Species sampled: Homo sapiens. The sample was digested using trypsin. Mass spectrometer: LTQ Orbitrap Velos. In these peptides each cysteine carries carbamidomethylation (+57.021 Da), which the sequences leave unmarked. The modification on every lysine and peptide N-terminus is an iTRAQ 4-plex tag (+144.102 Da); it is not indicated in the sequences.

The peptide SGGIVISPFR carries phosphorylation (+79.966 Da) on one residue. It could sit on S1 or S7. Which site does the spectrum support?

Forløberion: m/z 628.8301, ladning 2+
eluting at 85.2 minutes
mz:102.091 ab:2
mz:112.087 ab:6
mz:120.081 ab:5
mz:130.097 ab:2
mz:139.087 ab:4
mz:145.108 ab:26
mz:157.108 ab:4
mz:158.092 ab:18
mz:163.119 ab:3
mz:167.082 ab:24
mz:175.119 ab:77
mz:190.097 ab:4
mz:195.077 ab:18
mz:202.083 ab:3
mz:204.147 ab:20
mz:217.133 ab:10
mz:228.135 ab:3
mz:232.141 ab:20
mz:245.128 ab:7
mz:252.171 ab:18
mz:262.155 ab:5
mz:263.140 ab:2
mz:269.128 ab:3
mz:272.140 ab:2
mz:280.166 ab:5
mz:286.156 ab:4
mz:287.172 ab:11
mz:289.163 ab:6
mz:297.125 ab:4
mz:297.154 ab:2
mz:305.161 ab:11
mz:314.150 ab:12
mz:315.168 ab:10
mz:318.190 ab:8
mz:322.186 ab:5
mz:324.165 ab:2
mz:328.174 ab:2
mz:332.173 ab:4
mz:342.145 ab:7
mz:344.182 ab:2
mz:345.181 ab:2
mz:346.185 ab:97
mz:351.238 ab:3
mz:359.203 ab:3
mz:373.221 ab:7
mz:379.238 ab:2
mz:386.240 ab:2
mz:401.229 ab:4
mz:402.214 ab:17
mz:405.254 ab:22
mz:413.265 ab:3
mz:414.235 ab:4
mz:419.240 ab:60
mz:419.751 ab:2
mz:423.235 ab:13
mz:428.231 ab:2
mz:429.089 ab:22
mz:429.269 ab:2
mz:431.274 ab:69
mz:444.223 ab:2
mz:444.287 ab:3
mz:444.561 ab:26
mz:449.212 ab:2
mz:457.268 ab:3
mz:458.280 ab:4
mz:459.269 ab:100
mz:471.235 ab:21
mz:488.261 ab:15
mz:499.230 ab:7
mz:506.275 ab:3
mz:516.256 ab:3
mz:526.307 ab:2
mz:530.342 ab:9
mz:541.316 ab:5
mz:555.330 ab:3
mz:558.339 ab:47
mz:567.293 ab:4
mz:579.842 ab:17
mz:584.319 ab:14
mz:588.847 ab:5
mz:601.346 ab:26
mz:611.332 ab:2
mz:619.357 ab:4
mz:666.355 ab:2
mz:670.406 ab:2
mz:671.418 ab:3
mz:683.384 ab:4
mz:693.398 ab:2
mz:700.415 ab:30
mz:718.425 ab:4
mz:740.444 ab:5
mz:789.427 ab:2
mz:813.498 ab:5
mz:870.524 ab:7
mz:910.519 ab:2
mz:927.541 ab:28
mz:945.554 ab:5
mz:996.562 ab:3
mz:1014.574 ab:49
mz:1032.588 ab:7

The location is S7: SGGIVIS[+79.9663]PFR. There is a fit between b3 at 346.185, b4 at 459.269 and b5 at 558.339 and S7, and none between b3 at 346.185, b4 at 459.269 and b5 at 558.339 and S1.

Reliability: confident
Fragment assignments: {"b4": 459.269, "b3": 346.185, "y1": 175.119, "a4": 431.274, "y3": 419.240, "b5": 558.339, "y6-98": 700.415, "y9-98": 927.541, "y5-98": 601.346, "cleaved tag": 145.108, "a1": 204.147, "b1": 232.141, "y1-17": 158.092, "y3-17": 402.214, "precursor-98^2": 579.842, "y4-98": 488.261, "y2-17": 305.161, "int PF-28": 217.133, "a5": 530.342, "a3": 318.190, "int PF": 245.128, "y8-98": 870.524, "immonium R-17": 112.087, "b2": 289.163, "immonium F": 120.081, "y2": 322.186, "y7-98": 813.498, "b7-98": 740.444, "y3-18": 401.229, "y1-18": 157.108, "int GGI": 228.135, "b6": 671.418, "b3-18": 328.174}